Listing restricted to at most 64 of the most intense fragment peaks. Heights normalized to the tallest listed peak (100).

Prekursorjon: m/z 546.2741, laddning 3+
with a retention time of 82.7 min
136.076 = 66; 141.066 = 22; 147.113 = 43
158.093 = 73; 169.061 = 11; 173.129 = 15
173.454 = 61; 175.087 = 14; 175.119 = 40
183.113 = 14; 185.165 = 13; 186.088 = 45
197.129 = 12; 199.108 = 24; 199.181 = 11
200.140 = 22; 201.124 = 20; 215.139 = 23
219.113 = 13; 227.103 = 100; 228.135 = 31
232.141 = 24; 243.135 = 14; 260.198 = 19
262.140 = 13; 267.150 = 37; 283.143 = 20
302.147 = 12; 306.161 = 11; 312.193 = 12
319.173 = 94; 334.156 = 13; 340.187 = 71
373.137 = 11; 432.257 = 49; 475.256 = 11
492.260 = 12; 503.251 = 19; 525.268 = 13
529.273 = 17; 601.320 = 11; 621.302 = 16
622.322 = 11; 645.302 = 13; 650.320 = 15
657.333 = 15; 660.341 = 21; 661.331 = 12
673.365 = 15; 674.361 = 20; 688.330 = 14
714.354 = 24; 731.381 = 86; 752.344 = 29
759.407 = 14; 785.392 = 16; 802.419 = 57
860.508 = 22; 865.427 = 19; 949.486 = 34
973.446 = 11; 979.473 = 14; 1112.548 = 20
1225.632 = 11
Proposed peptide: NAPEIYFAGQNISGR
Confidence: 50%
Runners-up: NAPEIYFAGQNLSGR, 50%
These differ only by I and L, which have the same mass.
Assignments (first sequence): 136.076 -> imm. Y, 158.093 -> a2+, 169.061 -> b2-NH3+, 173.129 -> internal IS-CO, 175.119 -> y1+, 183.113 -> internal IS-H2O, 186.088 -> b2+, 199.108 -> internal PE-CO, 200.140 -> internal NI-CO, 201.124 -> internal IS, 215.139 -> internal EI-CO, 219.113 -> internal FA, 227.103 -> internal PE, 228.135 -> internal NI, 232.141 -> y2+, 243.135 -> internal EI, 283.143 -> b3+, 302.147 -> y3-NH3+, 319.173 -> y3+, 340.187 -> internal PEI, 432.257 -> y4+, 503.251 -> internal PEIY, 525.268 -> b5+, 529.273 -> y5-NH3+, 650.320 -> internal PEIYF, 657.333 -> y6-NH3+, 674.361 -> y6+, 688.330 -> b6+, 714.354 -> y7-NH3+, 731.381 -> y7+, 785.392 -> y8-NH3+, 802.419 -> y8+, 949.486 -> y9+, 1112.548 -> y10+, 1225.632 -> y11+

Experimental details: Source organism: Fusobacterium nucleatum subsp. nucleatum ATCC 23726. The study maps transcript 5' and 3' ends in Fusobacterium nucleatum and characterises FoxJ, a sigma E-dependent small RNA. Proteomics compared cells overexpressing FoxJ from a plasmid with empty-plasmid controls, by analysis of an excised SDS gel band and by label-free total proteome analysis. Experimental condition: strain: ATCC 23726; material: cells; genome: NZ_CP028109.1. Enzyme used for proteolysis: trypsin. Mass spectrometer: Orbitrap Fusion. Fragmentation method: HCD.